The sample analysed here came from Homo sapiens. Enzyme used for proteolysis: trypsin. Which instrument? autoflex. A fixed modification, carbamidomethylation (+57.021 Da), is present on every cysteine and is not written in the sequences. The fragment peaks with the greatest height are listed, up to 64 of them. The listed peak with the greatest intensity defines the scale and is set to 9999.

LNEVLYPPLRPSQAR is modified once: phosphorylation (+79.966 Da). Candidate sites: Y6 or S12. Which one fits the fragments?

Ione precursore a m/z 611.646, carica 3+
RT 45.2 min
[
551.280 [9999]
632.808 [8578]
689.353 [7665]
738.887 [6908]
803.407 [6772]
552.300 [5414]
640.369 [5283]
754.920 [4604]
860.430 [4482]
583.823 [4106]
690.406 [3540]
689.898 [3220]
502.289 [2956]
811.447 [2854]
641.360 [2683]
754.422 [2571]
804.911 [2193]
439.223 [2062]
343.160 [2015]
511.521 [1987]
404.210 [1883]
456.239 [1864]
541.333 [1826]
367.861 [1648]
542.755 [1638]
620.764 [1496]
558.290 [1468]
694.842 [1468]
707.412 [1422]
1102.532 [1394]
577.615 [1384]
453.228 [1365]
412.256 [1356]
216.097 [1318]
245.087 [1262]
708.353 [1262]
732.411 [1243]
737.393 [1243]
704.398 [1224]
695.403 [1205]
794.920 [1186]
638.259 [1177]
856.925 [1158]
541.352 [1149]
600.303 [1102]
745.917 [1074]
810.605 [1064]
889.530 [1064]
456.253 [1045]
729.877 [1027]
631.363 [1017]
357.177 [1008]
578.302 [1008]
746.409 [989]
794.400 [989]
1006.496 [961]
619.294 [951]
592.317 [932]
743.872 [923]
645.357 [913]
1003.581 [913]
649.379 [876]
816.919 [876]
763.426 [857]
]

Localization to S12 is in line with y9^2 at 551.280 and y5 at 638.259; localization to Y6 is not. S12 bears the modification, and the peptide is LNEVLYPPLRPS(ph)QAR.

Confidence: 0.99
Fragment matches:
mz,ion
343.160,internal NEV
357.177,b3
439.223,b4-NH3
456.239,b4
502.289,y9-H3PO4^2
551.280,y9^2
552.300,b5-NH3
583.823,y10-H3PO4^2
632.808,y10^2
638.259,y5
640.369,y11-H3PO4^2
689.353,y11^2
689.898,y12-H3PO4^2
690.406,y12-H3PO4^2 isotope
729.877,y12-H2O^2
738.887,y12^2
754.422,y13-H3PO4^2
754.920,y13-H3PO4^2 isotope
794.400,b13^2
803.407,y13^2
860.430,y14^2
1003.581,y9-H3PO4